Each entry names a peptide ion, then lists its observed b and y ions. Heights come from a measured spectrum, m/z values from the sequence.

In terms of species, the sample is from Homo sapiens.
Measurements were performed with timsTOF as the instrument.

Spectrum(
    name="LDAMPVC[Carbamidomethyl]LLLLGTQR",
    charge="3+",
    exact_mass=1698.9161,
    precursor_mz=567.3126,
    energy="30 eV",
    data=[(229.118,417,"b2"),(300.155,298,"b3"),(303.178,458,"y2"),(404.225,714,"y3"),(431.196,482,"b4"),(461.247,1000,"y4"),(528.249,434,"b5"),(574.331,607,"y5"),(627.317,321,"b6"),(635.371,441,"y11(2+)"),(687.415,970,"y6"),(736.410,327,"y13(2+)"),(787.348,732,"b7"),(800.499,363,"y7"),(900.432,327,"b8"),(913.583,577,"y8"),(1013.516,786,"b9"),(1073.614,232,"y9"),(1126.600,369,"b10"),(1397.753,125,"b13")]
)

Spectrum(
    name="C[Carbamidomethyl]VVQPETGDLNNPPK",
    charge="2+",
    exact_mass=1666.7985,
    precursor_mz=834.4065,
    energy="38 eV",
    data=[(260.106,903,"b2"),(341.218,506,"y3"),(359.175,523,"b3"),(455.261,580,"y4"),(487.233,1000,"b4"),(713.329,250,"b6"),(797.415,415,"y7"),(814.376,517,"b7"),(854.437,432,"y8"),(871.398,381,"b8"),(955.484,278,"y9"),(1084.527,290,"y10"),(1181.580,744,"y11"),(1309.638,142,"y12"),(1327.595,193,"b12"),(1408.707,210,"y13")]
)

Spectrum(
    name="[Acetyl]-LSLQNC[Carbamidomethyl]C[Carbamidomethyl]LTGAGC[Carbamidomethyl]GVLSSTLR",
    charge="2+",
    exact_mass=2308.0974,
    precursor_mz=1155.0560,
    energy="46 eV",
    data=[(288.203,487,"y2"),(389.251,1000,"y3"),(476.283,407,"y4"),(484.277,762,"b4"),(563.315,492,"y5"),(598.320,254,"b5"),(676.399,767,"y6"),(758.350,418,"b6"),(775.467,159,"y7"),(832.489,397,"y8"),(918.381,296,"b7"),(992.519,254,"y9"),(1031.465,270,"b8"),(1049.541,593,"y10"),(1120.578,328,"y11"),(1132.513,238,"b9"),(1177.599,481,"y12"),(1189.534,344,"b10"),(1260.571,307,"b11"),(1278.647,365,"y13"),(1317.593,323,"b12"),(1477.623,407,"b13"),(1551.762,206,"y15"),(1633.713,233,"b15")]
)

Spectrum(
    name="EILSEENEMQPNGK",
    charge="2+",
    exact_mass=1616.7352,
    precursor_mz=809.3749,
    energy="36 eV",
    data=[(204.134,352,"y2"),(243.134,388,"b2"),(318.177,141,"y3"),(356.218,225,"b3"),(415.230,1000,"y4"),(443.250,159,"b4"),(543.289,315,"y5"),(572.293,214,"b5"),(674.329,232,"y6"),(701.335,272,"b6"),(803.372,116,"y7"),(815.378,297,"b7"),(917.415,409,"y8"),(944.421,246,"b8"),(1046.457,275,"y9"),(1175.500,228,"y10"),(1203.520,105,"b10"),(1262.532,225,"y11"),(1375.616,127,"y12")]
)

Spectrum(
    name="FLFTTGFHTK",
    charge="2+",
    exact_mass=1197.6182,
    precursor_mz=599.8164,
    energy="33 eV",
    data=[(248.160,513,"y2"),(261.160,752,"b2"),(385.219,470,"y3"),(509.276,530,"b4"),(532.288,470,"y4"),(589.309,427,"y5"),(690.357,556,"y6"),(791.405,581,"y7"),(938.473,727,"y8"),(951.472,598,"b8"),(1051.557,410,"y9"),(1052.520,1000,"b9")]
)

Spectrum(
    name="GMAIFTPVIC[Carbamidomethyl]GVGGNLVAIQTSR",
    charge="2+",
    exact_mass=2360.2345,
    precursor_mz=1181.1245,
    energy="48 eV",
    data=[(373.190,1000,"b4"),(621.307,857,"b6"),(817.428,352,"b8"),(887.531,341,"y8"),(1058.595,670,"y10"),(1303.654,549,"b13"),(1544.821,396,"y15")]
)

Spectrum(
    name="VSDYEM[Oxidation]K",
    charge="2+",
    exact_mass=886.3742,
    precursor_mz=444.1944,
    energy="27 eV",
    data=[(294.148,240,"y2"),(423.191,169,"y3"),(586.254,405,"y4"),(594.241,79,"b5"),(701.281,254,"y5"),(741.276,135,"b6"),(788.313,1000,"y6")]
)